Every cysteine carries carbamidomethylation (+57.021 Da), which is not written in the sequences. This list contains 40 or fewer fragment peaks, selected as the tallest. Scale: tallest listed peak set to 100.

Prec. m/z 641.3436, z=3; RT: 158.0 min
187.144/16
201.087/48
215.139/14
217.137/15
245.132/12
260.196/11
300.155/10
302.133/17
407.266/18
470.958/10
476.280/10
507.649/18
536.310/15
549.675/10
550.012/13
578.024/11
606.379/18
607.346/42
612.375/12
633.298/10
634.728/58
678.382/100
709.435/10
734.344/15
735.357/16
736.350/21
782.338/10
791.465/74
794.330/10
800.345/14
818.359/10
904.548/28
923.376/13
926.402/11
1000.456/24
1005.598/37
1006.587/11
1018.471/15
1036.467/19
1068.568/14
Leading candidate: AEVGDGTTSVTLLAAEFLK (confidence 0.99)
Calculated monoisotopic mass: 1921.0044 Da; Explained intensity: 57%; Cleavages seen: 11 of 18; Residues the ladder does not order: A1-E2, G4-S9, L18-K19
Fragment annotation:
y2 260.20
y3 407.27
y4 536.31
y5 607.35
y6 678.38
y7 791.47
y8 904.55
y9 1005.60
b2 201.09
b3 300.16
b9 818.36
b11 1018.47
b9-H2O 800.35
b11-H2O 1000.46
internal TL-CO 187.14
internal TL 215.14

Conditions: Source species: Homo sapiens. Sample details: run type: fraction series; material: cell lysate tryptic digest; method: 2D SCX-RP UHPLC-MS/MS, long gradients; fraction: SCX 10 mM salt step. Fragmentation by HCD.